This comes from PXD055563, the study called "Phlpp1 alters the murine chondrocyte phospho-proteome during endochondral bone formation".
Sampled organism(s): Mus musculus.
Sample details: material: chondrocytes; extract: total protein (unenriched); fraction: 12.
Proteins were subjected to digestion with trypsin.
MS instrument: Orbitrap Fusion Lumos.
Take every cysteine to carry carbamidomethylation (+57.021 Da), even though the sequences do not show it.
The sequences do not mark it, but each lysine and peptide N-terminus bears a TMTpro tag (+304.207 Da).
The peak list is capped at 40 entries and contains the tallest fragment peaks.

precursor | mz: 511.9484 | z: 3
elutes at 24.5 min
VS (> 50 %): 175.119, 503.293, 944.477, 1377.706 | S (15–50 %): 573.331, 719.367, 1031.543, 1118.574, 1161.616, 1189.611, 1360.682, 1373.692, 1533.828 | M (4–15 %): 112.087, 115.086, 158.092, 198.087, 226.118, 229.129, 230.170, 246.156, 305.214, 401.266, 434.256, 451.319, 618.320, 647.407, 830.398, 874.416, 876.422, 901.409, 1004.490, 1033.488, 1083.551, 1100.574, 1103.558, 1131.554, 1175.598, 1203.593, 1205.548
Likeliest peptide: ERPQTDSAVAR, 0.99
Chemical formula: C57[13C]7H109N19[15N]2O22; Precursor mass error: +0.1 ppm; Bond coverage: 9 of 10; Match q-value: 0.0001; Source protein: R3H and coiled-coil domain-containing protein 1 (R3hcc1, Q8BSI6); Residues: 452-462; Species: Mus musculus; Order not shown by the fragments: P3-Q4
Assigned peaks: 112.087 = Imm-R-17, 158.092 = y1-17, 175.119 = y1, 226.118 = internal PQ, 229.129 = y2-17, 246.156 = y2, 305.214 = tag ion, 434.256 = b1, 503.293 = y5, 573.331 = b2-17, 618.320 = y6, 719.367 = y7, 830.398 = y8-17, 944.477 = y9, 1031.543 = b6, 1083.551 = y10-17, 1100.574 = y10, 1118.574 = b7, 1161.616 = a8, 1189.611 = b8, 1533.828 = prec